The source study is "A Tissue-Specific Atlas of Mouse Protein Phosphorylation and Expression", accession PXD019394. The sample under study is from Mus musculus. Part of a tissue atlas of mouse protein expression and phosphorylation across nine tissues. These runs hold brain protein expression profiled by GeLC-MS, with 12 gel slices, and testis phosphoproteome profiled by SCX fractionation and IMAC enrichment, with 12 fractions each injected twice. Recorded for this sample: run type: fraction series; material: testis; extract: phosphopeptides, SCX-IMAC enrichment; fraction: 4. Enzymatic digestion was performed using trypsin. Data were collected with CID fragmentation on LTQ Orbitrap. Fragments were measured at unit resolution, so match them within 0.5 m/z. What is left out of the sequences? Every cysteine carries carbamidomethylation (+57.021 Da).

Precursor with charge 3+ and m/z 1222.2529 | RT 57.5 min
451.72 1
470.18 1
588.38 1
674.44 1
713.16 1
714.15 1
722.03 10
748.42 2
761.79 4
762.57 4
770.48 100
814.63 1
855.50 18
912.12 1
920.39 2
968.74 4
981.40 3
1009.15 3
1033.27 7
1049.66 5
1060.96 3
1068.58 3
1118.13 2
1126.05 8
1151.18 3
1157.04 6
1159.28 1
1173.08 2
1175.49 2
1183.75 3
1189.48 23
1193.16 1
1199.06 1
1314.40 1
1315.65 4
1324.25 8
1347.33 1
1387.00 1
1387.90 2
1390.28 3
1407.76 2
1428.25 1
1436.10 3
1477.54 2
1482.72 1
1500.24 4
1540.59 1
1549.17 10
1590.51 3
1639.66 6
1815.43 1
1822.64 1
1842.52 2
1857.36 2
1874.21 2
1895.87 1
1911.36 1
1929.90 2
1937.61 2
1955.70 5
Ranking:
1. TITAT[Phospho]PEGS[Phospho]PEAVDLSLIGLPPPMSQRPGSASATR - likely, 80%
Measured neutral mass: 3663.737 Da
Assigned peaks: y14^2+ 722.03, y15^2+ 770.48, y17^2+ 855.50, y19^2+ 968.74, y21^2+ 1068.58, y22^2+ 1126.05, y26^2+ 1324.25, y27^2+ 1407.76, y28^2+ 1436.10, y30^2+ 1549.17, y30^3+ 1033.27, y31^2+ 1639.66, y33^3+ 1151.18, b18 1955.70, y31-98^3+ 1060.96, b9-98 920.39, p-98^3+ 1189.48